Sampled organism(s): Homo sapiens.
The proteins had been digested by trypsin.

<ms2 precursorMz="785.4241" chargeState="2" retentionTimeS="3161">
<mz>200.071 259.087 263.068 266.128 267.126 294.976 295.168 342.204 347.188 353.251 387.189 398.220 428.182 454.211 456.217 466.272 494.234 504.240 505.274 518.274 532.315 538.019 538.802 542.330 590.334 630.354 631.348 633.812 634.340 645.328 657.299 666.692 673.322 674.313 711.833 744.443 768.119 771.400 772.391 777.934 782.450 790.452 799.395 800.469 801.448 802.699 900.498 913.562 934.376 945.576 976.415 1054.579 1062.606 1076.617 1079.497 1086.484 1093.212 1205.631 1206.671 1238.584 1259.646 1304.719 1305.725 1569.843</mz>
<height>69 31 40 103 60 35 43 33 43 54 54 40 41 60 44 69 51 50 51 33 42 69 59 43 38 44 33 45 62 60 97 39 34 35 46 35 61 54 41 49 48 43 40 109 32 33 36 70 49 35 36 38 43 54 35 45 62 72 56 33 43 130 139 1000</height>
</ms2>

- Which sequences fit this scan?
  HQVEYLGLLENVR, 99%

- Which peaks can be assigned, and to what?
  266.128 [b2] | 347.188 [b3-H2O] | 494.234 [b4] | 538.802 [y9++] | 630.354 [y5] | 657.299 [b5] | 782.450 [y7-H2O] | 800.469 [y7] | 913.562 [y8] | 1076.617 [y9] | 1205.631 [y10] | 1304.719 [y11] | 1305.725 [y11 M+1] | 1569.843 [precursor]

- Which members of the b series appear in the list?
  b2, b4 and b5.

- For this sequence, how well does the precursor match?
  m/z (calc) = 785.4228; error = +1.6 ppm.